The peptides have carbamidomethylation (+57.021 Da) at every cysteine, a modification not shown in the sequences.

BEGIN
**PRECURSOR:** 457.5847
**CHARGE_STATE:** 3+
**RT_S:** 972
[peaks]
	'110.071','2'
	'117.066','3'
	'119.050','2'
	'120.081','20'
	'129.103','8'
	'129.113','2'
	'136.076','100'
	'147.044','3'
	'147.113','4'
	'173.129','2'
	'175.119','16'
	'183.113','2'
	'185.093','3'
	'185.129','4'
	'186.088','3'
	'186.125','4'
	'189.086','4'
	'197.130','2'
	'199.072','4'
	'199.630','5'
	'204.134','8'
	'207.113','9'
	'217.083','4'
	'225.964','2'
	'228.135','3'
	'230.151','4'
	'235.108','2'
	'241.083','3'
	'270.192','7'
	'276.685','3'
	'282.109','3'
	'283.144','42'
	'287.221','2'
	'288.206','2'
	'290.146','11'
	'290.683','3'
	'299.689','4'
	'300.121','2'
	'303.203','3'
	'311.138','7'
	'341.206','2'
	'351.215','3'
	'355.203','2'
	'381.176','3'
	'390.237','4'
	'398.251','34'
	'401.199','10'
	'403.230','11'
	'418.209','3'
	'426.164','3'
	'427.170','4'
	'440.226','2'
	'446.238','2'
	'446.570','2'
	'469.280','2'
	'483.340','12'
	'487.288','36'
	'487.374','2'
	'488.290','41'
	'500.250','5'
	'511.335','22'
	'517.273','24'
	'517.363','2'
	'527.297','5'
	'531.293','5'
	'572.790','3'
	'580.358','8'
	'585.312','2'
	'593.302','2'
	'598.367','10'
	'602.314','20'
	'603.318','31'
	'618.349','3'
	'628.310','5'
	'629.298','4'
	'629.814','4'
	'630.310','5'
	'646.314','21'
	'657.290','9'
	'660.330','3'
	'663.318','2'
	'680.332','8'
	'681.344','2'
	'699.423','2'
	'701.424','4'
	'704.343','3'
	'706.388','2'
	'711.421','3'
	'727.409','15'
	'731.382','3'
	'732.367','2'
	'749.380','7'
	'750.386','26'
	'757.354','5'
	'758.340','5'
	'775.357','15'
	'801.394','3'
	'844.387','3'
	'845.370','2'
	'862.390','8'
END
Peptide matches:
1. LRQELAELQDR	fairly confident
Modifications: none
Formula: C57H99N19O20
Calculated mass: 1369.7314 Da
Mass error: +0.7 ppm
Matched intensity: 12%
Bond coverage: 9 of 10
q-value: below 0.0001
Identified fragments:
R immonium 129.113
y1 175.119
b3++ 199.630
b2 270.192
y2 290.146
b3 398.251
y3 418.209
b4 527.297
y4 531.293
y5 660.330
b6 711.421
y6 731.382
Probably mixed in: YFDPSVGK/2 at m/z 456.73, with y1 147.113, y2 204.134, y3 303.203, b2 311.138, y4 390.237, b3 426.164, y5 487.288, y6 602.314, y7 749.380

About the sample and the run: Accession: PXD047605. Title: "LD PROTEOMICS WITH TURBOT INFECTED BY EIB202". The sample was sourced from Scophthalmus maximus. Liver homogenised in sucrose buffer, lipid droplets purified by ultracentrifugation and washing, proteins extracted; 4D label-free LC-MS/MS on Q Exactive HF. The proteins had been digested by trypsin. Acquisition: HCD on Q Exactive HF.